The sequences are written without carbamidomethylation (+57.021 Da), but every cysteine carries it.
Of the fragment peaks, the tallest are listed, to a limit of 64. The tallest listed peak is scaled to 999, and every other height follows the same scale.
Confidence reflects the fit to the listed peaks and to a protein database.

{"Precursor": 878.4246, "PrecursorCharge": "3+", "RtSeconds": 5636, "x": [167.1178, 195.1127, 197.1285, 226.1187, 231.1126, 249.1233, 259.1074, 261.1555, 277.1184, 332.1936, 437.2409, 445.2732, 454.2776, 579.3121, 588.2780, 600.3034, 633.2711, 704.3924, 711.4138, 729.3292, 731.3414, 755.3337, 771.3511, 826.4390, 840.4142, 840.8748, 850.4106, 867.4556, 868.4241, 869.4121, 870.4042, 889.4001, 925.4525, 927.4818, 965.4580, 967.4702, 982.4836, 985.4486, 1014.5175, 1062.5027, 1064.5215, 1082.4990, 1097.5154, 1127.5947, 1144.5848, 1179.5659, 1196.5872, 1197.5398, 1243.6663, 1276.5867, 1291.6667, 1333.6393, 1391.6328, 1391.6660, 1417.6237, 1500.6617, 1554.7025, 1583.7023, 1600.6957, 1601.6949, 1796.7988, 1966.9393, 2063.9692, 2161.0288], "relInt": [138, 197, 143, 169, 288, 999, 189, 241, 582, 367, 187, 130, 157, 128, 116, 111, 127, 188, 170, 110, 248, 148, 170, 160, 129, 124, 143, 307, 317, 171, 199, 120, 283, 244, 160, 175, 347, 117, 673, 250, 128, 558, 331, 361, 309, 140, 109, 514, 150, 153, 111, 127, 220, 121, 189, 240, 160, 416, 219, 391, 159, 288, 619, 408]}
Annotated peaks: y2 +NK at 261.1555, y3 +A at 332.1936, y4 +I at 445.2732, y7 +GTT at 704.3924, y8 +Y at 867.4556, y9 +N[Deamidated] at 982.4836, y10 +D at 1097.5154, y11 +V at 1196.5872, y12 +H at 1333.6393, y17 at 1966.9393, y18 +P at 2063.9692, y19 +P at 2161.0288, b2 +EF at 277.1184, y11-17 at 1179.5659, b2-18 at 259.1074, b17-17(2+) at 985.4486, a2 at 249.1233, internal-PPIE at 437.2409, internal-PPIEY at 600.3034, internal-PPIEYM at 731.3414, internal-PIEYMH at 771.3511
Candidate sequences:
  EFVPPPPIEYMHVDN[Deamidated]YGTTIANK	99%
Modified residues: deamidation on N15
Elemental formula: C121H177N27O37S
Calculated monoisotopic mass: 2632.2519 Da
Bond coverage: 13 of 22
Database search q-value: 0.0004
Observed mass: 2632.252 Da
Order taken from the database: E1-F2, V3-P4, P7-M11, G17-T19, N22-K23

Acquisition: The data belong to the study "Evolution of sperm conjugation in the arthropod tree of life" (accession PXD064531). Sample details: organism: Cuerna striata; material: spermatostyles (pooled from several males); extract: SDS-PAGE gel slice, in-gel tryptic digest; fraction: gel slice 3. Proteolysis: trypsin. Instrument used: Orbitrap Fusion Lumos.